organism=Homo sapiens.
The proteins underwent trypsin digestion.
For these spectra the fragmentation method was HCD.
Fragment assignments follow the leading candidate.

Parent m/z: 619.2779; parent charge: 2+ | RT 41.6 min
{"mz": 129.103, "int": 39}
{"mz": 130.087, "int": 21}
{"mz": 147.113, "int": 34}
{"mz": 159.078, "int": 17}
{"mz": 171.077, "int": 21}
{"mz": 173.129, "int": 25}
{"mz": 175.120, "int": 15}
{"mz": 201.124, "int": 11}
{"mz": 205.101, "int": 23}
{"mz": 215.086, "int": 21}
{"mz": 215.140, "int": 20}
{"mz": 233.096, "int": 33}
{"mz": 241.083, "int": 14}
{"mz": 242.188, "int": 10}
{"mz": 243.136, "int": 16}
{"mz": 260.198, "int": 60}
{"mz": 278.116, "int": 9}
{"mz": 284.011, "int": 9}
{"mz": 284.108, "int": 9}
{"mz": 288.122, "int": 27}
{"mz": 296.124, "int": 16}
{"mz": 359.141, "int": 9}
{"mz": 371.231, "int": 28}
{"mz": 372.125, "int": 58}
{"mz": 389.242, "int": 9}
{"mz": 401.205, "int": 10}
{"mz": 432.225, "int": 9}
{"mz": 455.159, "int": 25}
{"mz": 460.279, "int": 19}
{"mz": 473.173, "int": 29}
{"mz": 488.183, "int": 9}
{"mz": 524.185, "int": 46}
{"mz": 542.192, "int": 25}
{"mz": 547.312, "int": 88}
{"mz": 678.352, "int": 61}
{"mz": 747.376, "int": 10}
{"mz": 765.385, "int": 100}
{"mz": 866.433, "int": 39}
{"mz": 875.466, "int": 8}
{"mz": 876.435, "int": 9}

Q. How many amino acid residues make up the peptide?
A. The peptide has 11 residues.

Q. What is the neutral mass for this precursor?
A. Applying (m/z − 1.00728) × 2 yields 1236.541 Da.

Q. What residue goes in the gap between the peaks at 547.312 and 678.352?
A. The difference is 131.040, which corresponds to methionine (M), residue mass 131.040.

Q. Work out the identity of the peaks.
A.
* 147.113 = y1
* 260.198 = y2
* 389.242 = y3
* 460.279 = y4
* 547.312 = y5
* 678.352 = y6
* 765.385 = y7
* 866.433 = y8
* 241.083 = b2
* 372.125 = b3
* 473.173 = b4
* 129.103 = y1-H2O
* 130.087 = y1-NH3
* 242.188 = y2-H2O
* 371.231 = y3-H2O
* 747.376 = y7-H2O
* 455.159 = b4-H2O
* 542.192 = b5-H2O
* 159.078 = SA internal
* 205.101 = MT-CO internal
* 215.086 = MT-H2O internal
* 215.140 = EL-CO internal
* 233.096 = MT internal
* 243.136 = EL internal
* 288.122 = SAE internal
* 401.205 = SAEL internal

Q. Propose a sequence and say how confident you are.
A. (pyro)-QEMTSMSAELK
Match probability: 99%
Close rivals: none found